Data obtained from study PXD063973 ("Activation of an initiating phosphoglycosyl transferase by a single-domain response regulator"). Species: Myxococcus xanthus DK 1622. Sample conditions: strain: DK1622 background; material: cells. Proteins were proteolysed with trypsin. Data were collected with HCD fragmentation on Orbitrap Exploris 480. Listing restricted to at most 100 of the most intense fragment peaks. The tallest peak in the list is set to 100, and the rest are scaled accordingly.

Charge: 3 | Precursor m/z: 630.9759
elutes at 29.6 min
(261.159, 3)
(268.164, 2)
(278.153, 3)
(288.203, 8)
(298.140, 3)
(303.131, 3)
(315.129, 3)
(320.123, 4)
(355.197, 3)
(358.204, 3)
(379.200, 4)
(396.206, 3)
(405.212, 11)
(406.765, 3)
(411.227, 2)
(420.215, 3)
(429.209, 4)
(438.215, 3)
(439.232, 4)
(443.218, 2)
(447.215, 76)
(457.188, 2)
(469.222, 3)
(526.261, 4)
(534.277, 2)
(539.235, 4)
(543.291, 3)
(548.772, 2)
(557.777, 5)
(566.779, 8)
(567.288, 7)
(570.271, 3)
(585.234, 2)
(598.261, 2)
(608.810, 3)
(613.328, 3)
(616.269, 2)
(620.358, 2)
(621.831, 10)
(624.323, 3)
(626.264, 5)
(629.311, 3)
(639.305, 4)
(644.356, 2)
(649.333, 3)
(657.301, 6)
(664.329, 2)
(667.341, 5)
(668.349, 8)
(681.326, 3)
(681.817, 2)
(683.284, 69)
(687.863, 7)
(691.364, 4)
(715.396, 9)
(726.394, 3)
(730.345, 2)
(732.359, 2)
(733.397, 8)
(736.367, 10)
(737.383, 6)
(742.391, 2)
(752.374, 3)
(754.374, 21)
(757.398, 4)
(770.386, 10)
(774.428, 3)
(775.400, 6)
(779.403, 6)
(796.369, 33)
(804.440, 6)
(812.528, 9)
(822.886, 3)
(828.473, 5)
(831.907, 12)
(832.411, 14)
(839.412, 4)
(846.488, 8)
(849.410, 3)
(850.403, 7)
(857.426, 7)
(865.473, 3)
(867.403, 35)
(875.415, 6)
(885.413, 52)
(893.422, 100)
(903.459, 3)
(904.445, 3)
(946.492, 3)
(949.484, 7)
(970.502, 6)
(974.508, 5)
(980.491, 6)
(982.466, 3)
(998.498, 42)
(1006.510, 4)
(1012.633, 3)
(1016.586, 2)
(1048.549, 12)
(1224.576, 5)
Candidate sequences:
* DLSLTHSMIPLGSC(cam)TMK - 0.99
Modified residues: carbamidomethylation on C14
Elemental formula: C79H135N21O26S3
Calculated monoisotopic mass: 1889.9049 Da
Bond coverage: 12 of 16
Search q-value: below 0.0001
Source protein: Glycine dehydrogenase (decarboxylating) (gcvP, Q1D7X2)
Measured neutral mass: 1889.906 Da
Assignments: 268.164 internal PLG, 278.153 y2, 298.140 b3-H2O, 355.197 internal PLGS, 379.200 y3, 411.227 b4-H2O, 439.232 internal SLTH, 447.215 y8^2+, 457.188 internal THSM, 469.222 internal HSMI, 539.235 y4, 624.323 b12-H2O^2+, 626.264 y5, 649.333 b6-H2O, 667.341 b6, 681.326 y12^2+, 683.284 y6, 736.367 b7-H2O, 754.374 b7, 796.369 y7, 831.907 y15^2+, 832.411 y15^2+ M+1, 867.403 b8-H2O, 875.415 y8-H2O, 885.413 b8, 893.422 y8, 970.502 a9, 980.491 b9-H2O, 998.498 b9, 1006.510 y9, 1224.576 y11
Probable co-eluting peptide: SSAGLLTTVAWR/2 at m/z 631.35, with 303.131 b4, 733.397 y6, 846.488 y7, 1016.586 y9